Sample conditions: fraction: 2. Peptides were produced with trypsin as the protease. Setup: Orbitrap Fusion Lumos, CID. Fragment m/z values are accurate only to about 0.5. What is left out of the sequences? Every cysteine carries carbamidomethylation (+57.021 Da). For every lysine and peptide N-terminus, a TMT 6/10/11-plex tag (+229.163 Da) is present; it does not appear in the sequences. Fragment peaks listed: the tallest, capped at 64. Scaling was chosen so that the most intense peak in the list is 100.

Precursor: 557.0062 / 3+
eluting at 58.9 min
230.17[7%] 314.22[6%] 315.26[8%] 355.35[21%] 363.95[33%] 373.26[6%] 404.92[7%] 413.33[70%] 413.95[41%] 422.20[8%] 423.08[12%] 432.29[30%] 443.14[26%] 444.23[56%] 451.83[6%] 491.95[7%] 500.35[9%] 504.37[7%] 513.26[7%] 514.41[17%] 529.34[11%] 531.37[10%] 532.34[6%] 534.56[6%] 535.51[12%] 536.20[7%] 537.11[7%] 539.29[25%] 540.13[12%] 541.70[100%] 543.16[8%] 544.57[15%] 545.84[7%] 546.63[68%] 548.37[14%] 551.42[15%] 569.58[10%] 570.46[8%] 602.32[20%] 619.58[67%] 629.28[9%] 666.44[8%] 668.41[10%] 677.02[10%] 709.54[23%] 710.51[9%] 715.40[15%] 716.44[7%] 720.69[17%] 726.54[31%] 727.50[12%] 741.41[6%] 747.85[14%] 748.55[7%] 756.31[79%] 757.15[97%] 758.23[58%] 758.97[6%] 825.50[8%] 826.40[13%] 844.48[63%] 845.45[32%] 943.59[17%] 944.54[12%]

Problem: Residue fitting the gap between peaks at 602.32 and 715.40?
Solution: That is a gap of 113.08, so it matches leucine or isoleucine (L/I) (residue mass 113.08).

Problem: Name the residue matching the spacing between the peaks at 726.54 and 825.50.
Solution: gap=98.96; residue=valine (V); residue mass=99.07

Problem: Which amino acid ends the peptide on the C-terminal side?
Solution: Arginine, R.

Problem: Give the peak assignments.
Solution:
315.26  y3 2+
363.95  y4 2+
413.33  y5 2+
423.08  b6 2+
432.29  b2
513.26  b3-H2O
514.41  y2-H2O
531.37  b3
534.56  y7 2+
569.58  b9 2+
602.32  b4
619.58  y9 2+
677.02  y10 2+
715.40  b5
716.44  b5 iso1
726.54  y4
727.50  y4 iso1
747.85  b10 2+
825.50  y5
844.48  b6
845.45  b6 iso1
943.59  b7
944.54  b7 iso1

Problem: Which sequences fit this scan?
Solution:
1. SDVALEVPPKR 0.99

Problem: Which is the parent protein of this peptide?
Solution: Lymphoid-specific helicase (HELLS, Q9NRZ9), residues 454 to 464.

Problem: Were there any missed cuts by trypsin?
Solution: 1 skipped, after K10.

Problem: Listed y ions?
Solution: y3, y4, y5, y7, y9 and y10.